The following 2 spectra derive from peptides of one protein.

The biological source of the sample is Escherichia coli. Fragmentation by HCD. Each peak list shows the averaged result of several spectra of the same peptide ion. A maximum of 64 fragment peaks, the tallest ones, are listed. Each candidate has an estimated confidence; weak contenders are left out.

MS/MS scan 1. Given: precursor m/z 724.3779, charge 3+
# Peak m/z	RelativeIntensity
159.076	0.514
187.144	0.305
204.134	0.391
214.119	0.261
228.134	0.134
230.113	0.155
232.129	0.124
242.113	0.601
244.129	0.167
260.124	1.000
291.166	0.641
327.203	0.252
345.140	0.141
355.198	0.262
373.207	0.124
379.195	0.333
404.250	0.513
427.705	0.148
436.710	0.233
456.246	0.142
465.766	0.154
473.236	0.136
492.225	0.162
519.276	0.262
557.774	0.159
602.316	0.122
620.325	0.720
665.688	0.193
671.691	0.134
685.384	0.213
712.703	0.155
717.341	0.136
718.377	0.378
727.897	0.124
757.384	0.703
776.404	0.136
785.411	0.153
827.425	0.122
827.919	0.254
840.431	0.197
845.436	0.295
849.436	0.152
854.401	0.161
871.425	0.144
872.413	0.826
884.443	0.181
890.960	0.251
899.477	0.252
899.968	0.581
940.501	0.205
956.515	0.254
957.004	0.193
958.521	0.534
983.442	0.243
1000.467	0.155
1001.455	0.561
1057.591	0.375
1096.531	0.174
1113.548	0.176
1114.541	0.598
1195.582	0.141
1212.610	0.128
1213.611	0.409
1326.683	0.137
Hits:
  TGTLTQDKIVLEN[Deamidated]HTDISGK (prob. 99%)
Assigned peaks:
* 159.076 = b2
* 204.134 = y2
* 230.113 = int TQ
* 232.129 = a3
* 242.113 = b3-H2O
* 244.129 = int DK
* 260.124 = b3
* 291.166 = y3
* 345.140 = int TQD
* 355.198 = b4-H2O
* 373.207 = b4
* 379.195 = y7 2+
* 404.250 = y4
* 427.705 = y8-H2O 2+
* 436.710 = y8 2+
* 456.246 = b5-H2O
* 473.236 = int TQDK
* 492.225 = y9-H2O 2+
* 519.276 = y5
* 557.774 = y10 2+
* 602.316 = b6
* 620.325 = y6
* 671.691 = y18 3+
* 717.341 = b7
* 718.377 = precursor-H2O 3+
* 727.897 = y13 2+
* 757.384 = y7
* 776.404 = b14 2+
* 785.411 = y14 2+
* 827.425 = b8-H2O
* 840.431 = y15-H2O 2+
* 845.436 = b8
* 849.436 = y15 2+
* 854.401 = y8-H2O
* 872.413 = y8
* 884.443 = b16 2+
* 890.960 = y16-H2O 2+
* 899.968 = y16 2+
* 940.501 = b9-H2O
* 956.515 = y17 2+
* 957.004 = y17 2+ isotope
* 958.521 = b9
* 983.442 = y9-H2O
* 1001.455 = y9
* 1057.591 = b10
* 1096.531 = y10-H2O
* 1114.541 = y10
* 1213.611 = y11
* 1326.683 = y12

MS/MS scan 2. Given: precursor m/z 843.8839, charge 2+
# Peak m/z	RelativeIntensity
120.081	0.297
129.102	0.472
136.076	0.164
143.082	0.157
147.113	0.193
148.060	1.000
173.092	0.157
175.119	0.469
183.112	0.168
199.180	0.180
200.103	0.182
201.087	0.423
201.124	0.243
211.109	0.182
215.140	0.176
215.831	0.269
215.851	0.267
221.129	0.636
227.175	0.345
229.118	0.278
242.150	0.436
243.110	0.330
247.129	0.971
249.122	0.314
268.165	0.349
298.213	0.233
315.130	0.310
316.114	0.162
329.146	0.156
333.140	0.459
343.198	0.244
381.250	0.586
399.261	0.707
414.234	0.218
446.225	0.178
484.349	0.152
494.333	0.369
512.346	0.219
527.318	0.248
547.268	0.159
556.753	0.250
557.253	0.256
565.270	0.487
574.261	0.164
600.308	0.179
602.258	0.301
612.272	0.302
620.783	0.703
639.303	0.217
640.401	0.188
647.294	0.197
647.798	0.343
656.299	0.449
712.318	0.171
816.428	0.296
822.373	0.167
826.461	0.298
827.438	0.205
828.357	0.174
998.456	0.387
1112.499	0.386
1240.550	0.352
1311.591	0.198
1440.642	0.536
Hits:
  TFDTHPEGLNQAEVE (prob. 99%)
Assigned peaks:
* 120.081 = imm. F
* 148.060 = y1
* 173.092 = int AE-CO
* 200.103 = int QA
* 201.087 = int AE
* 221.129 = a2
* 229.118 = y2-H2O
* 243.110 = int NQ
* 247.129 = y2
* 249.122 = b2
* 329.146 = int QAE
* 556.753 = b10 2+
* 557.253 = y5-H2O
* 574.261 = a5
* 602.258 = b5
* 612.272 = b11-NH3 2+
* 620.783 = b11 2+
* 639.303 = int PEGLNQ
* 647.294 = b12-H2O 2+
* 647.798 = b12-NH3 2+
* 656.299 = b12 2+
* 712.318 = b13-NH3 2+
* 828.357 = b7
* 998.456 = b9
* 1112.499 = b10
* 1240.550 = b11
* 1311.591 = b12
* 1440.642 = b13

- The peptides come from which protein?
  Magnesium-transporting ATPase, P-type 1 (mgtA, P0ABB8).

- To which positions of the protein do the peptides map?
  TFDTHPEGLNQAEVE (56-70), TGTLTQDKIVLENHTDISGK (375-394).

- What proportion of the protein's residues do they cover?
  4% coverage, from 35 of 898 residues.